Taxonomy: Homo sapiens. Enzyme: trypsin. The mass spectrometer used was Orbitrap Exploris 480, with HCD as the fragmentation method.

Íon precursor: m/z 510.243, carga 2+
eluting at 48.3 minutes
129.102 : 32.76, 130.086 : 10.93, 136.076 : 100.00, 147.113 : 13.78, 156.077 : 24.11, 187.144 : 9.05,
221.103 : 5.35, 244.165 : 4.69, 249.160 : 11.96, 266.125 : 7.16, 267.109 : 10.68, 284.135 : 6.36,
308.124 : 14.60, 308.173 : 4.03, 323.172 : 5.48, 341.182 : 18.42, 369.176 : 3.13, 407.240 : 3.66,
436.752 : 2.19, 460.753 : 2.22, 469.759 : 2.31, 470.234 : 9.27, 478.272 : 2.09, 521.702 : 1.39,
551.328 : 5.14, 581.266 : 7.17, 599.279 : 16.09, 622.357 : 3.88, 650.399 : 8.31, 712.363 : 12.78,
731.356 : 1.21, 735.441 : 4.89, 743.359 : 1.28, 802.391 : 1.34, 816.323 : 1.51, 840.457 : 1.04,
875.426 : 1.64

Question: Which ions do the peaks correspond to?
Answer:
imm(Y)	136.076
y1	156.077
y5	599.279
b3	308.124
y6	712.363
y2-NH3	267.109
y4	470.234
y5-H2O	581.266
y2-H2O	266.125
y2	284.135
y7	875.426

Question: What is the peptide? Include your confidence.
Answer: SGYIESVQH [99%]

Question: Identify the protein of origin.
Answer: Mitochondrial genome maintenance exonuclease 1 (MGME1, Q9BQP7), residues 203 to 211.